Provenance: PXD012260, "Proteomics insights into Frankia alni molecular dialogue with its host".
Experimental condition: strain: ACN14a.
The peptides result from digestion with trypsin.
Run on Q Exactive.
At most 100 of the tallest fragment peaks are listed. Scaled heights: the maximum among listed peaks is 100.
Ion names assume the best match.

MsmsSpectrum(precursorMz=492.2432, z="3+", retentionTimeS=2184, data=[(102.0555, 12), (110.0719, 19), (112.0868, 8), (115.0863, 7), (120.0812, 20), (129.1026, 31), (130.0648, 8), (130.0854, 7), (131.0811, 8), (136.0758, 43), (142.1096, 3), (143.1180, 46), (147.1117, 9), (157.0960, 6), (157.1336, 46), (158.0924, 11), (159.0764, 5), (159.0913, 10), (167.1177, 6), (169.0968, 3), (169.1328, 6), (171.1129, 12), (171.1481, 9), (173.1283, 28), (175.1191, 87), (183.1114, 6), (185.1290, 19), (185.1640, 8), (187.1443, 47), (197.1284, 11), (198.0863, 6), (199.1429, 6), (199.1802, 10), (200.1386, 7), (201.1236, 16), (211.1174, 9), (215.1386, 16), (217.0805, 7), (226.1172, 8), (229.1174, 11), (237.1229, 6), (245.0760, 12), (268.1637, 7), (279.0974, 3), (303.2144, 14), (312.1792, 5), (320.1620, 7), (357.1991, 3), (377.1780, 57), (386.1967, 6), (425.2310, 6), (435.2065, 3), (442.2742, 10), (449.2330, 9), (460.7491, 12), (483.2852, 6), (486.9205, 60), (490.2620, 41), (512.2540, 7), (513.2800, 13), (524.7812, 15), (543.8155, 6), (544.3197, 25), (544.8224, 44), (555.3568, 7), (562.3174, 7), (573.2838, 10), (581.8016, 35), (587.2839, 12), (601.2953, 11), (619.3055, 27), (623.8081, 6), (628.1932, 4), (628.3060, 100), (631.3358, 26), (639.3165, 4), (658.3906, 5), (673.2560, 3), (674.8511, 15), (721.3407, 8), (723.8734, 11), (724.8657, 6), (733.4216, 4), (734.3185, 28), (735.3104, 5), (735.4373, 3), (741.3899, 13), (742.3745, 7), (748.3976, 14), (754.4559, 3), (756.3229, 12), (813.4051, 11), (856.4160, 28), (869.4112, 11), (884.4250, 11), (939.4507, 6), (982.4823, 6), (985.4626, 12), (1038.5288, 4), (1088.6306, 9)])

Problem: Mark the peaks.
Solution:
175.1191	y1
377.1780	y3
490.2620	y4
619.3055	y5
513.2800	b5
628.3060	b6
741.3899	b7
856.4160	b8
985.4626	b9
158.0924	y1-NH3
237.1229	y4-NH3++
601.2953	y5-H2O
211.1174	b2-NH3
102.0555	imm. E
112.0868	imm. R-NH3

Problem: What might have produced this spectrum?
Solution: ARLGDDLDELSDR (confidence 99%)